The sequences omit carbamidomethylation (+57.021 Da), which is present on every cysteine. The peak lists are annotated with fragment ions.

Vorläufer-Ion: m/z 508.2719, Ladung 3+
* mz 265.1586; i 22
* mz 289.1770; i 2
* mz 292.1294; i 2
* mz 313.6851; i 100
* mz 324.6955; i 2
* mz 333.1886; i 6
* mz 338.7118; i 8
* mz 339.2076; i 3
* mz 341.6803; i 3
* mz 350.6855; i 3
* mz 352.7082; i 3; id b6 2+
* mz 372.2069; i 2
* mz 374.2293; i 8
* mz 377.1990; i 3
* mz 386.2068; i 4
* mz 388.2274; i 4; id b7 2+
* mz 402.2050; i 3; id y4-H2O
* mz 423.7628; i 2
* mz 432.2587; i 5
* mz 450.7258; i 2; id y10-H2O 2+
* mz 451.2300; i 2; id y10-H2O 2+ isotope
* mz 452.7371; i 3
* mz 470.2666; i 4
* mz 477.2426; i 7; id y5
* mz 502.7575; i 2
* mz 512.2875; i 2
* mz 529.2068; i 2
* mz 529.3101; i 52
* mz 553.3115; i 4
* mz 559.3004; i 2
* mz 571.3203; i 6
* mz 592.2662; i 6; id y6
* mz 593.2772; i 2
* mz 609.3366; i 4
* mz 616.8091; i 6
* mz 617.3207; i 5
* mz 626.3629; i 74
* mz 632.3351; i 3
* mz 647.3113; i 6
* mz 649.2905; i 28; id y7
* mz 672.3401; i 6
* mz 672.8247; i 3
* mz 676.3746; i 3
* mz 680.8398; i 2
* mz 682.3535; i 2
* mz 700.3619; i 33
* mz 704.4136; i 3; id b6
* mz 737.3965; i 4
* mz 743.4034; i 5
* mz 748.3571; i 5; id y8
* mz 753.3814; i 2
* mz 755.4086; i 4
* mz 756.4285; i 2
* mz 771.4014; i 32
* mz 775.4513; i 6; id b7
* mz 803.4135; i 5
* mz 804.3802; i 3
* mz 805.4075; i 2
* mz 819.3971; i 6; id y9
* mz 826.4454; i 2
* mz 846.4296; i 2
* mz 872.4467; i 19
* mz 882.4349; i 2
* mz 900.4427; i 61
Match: HKPELVAVGN[+0.9840]GTGSR, probability 60%
Neutral mass: 1521.794 Da

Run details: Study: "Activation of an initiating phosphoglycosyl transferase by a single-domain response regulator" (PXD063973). The sample was prepared from Myxococcus xanthus DK 1622. Recorded for this sample: strain: DK1622 background; material: cells. Enzymatic digestion was performed using trypsin. Instrument: Orbitrap Exploris 480 (fragmentation by HCD).